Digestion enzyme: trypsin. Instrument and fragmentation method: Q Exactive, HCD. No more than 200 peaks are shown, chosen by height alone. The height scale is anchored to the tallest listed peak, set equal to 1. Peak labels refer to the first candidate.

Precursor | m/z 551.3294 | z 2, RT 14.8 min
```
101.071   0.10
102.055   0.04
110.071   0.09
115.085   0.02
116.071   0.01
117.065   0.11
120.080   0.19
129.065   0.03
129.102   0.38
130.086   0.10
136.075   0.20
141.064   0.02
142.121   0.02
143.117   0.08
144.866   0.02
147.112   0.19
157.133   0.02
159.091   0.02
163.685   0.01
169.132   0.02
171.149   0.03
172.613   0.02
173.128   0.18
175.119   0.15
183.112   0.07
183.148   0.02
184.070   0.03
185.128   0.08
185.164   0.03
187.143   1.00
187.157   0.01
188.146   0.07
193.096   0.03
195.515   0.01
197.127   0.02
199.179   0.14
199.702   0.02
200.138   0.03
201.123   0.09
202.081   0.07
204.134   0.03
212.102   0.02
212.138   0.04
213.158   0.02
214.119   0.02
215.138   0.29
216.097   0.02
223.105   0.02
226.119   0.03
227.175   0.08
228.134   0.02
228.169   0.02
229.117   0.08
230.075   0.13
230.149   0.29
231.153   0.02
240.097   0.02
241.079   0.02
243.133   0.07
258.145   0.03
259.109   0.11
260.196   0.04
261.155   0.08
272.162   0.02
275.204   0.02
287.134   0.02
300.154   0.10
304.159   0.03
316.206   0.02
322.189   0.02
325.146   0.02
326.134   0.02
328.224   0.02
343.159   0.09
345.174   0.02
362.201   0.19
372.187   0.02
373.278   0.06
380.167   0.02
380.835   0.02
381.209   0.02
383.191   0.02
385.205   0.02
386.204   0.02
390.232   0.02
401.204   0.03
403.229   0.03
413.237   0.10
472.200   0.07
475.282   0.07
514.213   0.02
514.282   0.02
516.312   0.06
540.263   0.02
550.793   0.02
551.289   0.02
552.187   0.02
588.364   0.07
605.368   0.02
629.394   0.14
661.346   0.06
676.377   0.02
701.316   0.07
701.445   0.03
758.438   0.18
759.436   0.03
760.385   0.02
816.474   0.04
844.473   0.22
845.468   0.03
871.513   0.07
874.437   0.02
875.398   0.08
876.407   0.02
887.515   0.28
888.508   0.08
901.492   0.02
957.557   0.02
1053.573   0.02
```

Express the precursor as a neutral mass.
1100.644 Da. Working: subtract the proton mass 1.00728 from the m/z, then multiply by 2.

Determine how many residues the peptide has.
10 amino acid residues.

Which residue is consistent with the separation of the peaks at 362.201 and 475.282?
Gap: 113.081 | Match: leucine or isoleucine (L/I) | Residue mass: 113.084

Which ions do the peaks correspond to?
147.112,y_1
261.155,y_2
362.201,y_3
475.282,y_4
588.364,y_5
701.445,y_6
816.474,y_7
887.515,y_8
215.138,b_2
401.204,b_4
514.282,b_5
129.102,y_1-H2O
130.086,y_1-NH3
345.174,y_3-NH3
197.127,b_2-H2O
383.191,b_4-H2O
187.143,a_2
300.154,IAD internal
413.237,IADI internal
188.146,a_2 iso1

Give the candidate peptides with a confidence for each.
TIADILITNK - 0.99

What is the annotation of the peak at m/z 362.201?
The ion at m/z 362.201 is y_3, corresponding to the last 3 residues (TNK), charge 1+.

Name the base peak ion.
The signal at m/z 187.143 corresponds to a_2, namely the first 2 residues (TI), charge 1+, minus CO.